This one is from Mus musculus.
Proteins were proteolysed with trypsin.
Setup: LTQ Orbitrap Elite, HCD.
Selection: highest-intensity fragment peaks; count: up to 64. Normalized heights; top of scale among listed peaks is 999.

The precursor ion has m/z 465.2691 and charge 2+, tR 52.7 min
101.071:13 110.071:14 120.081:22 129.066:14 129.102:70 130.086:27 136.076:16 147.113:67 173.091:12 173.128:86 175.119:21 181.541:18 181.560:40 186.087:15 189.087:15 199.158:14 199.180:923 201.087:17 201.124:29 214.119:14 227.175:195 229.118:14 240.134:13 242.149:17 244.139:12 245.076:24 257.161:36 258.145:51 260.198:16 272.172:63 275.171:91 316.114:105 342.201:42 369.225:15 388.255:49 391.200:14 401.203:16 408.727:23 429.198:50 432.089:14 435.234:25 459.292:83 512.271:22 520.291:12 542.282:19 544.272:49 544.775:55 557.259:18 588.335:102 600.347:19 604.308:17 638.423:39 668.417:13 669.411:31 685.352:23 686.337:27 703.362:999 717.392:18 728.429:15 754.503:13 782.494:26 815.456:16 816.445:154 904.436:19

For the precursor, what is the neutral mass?
Taking the proton mass 1.00728 off the m/z and then multiplying by 2 gives 928.524 Da.

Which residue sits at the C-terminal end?
That is lysine (K).

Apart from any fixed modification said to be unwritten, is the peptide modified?
Negative.

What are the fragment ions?
147.11 [y1] | 275.17 [y2] | 388.26 [y3] | 459.29 [y4] | 588.34 [y5] | 703.36 [y6] | 816.45 [y7] | 408.73 [y7++] | 227.18 [b2] | 342.20 [b3] | 542.28 [b5] | 129.10 [y1-H2O] | 130.09 [y1-NH3] | 257.16 [y2-H2O] | 258.15 [y2-NH3] | 685.35 [y6-H2O] | 686.34 [y6-NH3] | 199.18 [a2] | 173.09 [internal EA-CO] | 201.09 [internal EA] | 201.12 [internal ID-CO] | 229.12 [internal ID] | 242.15 [internal IQ] | 245.08 [internal DE] | 316.11 [internal DEA] | 429.20 [internal IDEA] | 101.07 [imm(Q)]

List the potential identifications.
  LIDEAIQK (almost certain)

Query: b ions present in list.
b2, b3 and b5.

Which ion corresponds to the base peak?
Ion: y6. m/z: 703.362. Corresponds to the last 6 residues (DEAIQK), charge 1+.

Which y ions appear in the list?
y1, y2, y3, y4, y5, y6 and y7.